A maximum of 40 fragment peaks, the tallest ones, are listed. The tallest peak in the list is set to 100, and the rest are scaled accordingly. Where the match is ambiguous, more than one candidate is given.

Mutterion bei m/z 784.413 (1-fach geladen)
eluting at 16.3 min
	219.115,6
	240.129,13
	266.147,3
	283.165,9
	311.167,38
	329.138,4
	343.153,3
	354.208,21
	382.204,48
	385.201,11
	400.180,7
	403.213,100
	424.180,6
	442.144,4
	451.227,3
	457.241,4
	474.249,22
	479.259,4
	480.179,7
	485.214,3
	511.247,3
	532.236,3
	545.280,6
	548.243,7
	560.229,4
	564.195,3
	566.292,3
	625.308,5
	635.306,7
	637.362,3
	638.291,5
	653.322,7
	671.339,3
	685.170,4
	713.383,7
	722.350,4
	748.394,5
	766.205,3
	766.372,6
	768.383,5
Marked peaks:
y4: 403.21
y5: 474.25
y6: 545.28
y8: 713.38
b3: 240.13
b4: 311.17
b5: 382.20
b6: 479.26
b7: 566.29
b8: 653.32
y4-H2O: 385.20
b8-H2O: 635.31
a5: 354.21
precursor-H2O: 766.37
internal APSS: 343.15
Assignment: APAAAPSSL, 99%
Mods: none
Calculated monoisotopic mass: 783.4127 Da
Bond coverage: 7 of 8
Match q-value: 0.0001
Protein: Small integral membrane protein 10-like protein 1 (SMIM10L1, P0DMW3)
Position in protein: 2-10
Observed mass: 783.406 Da
Order not fixed by the main ion series: P2-A3

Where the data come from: Origin (species): Homo sapiens. Recorded for this sample: material: pleural effusion cells; clinical group: epithelioid malignant pleural mesothelioma; extract: HLA class I peptides (W6/32 immunoprecipitation). The peptides were not produced by a protease digestion step. The data come from Bruker Daltonics timsTOF series.